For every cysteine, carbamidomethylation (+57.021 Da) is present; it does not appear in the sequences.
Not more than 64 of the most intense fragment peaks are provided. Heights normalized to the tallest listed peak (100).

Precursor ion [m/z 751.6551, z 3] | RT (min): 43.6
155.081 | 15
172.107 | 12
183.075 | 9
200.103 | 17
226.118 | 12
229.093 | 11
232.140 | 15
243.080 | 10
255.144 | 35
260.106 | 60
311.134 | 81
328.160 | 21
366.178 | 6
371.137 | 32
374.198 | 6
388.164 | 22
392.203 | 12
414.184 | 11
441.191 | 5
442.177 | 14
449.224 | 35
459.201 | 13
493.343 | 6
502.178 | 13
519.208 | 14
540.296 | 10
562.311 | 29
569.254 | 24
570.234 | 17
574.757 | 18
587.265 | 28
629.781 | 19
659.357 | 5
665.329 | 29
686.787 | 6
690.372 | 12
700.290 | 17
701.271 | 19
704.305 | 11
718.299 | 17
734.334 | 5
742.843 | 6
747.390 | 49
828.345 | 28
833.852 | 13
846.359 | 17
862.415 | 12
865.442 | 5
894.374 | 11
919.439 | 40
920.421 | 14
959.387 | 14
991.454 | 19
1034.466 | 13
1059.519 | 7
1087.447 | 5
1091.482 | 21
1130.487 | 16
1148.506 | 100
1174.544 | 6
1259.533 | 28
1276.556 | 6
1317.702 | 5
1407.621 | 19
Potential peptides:
1. QAQMQMQMQGGDGDGGALGHHV (near certain)
Theoretical neutral mass: 2251.9521 Da
Precursor error: -3.8 ppm
Intensity explained: 78%
Organism: Homo sapiens
Measured neutral mass: 2251.943 Da
Order not fixed by the main ion series: Q1-A2, G16-A17, H21-V22
Peak labels:
y_2	255.144
y_3	392.203
y_4	449.224
y_5	562.311
y_7	690.372
y_8	747.390
y_8^2+	374.198
y_9	862.415
y_10	919.439
y_11	1034.466
y_12	1091.482
y_13	1148.506
y_13^2+	574.757
y_14	1276.556
y_15	1407.621
y_15^2+	704.305
y_17^2+	833.852
b_2	200.103
b_3	328.160
b_4	459.201
b_5	587.265
b_6	718.299
b_7	846.359
y_13-H2O	1130.487
y_14-NH3	1259.533
y_14-H2O^2+	629.781
b_2-NH3	183.075
b_3-NH3	311.134
b_4-H2O	441.191
b_4-NH3	442.177
b_5-H2O	569.254
b_5-NH3	570.234
b_6-H2O	700.290
b_6-NH3	701.271
b_7-H2O	828.345
b_8-H2O	959.387
b_9-H2O	1087.447
a_2	172.107
int(QM)	260.106
int(QMQ)	388.164
int(QMQM)	519.208

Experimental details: Species of origin: Homo sapiens. Conditions of this sample: strain: HCA2-hTert; material: primary fibroblasts; genotype: wild type; treatment: heavy SILAC labeling (13C6 Arg, 13C6 Lys); time: 4 days of labeling; medium: SILAC MEM with 15% dialyzed FBS; setting: confluent quiescent culture; fraction: 3. The experiment used HCD for fragmentation.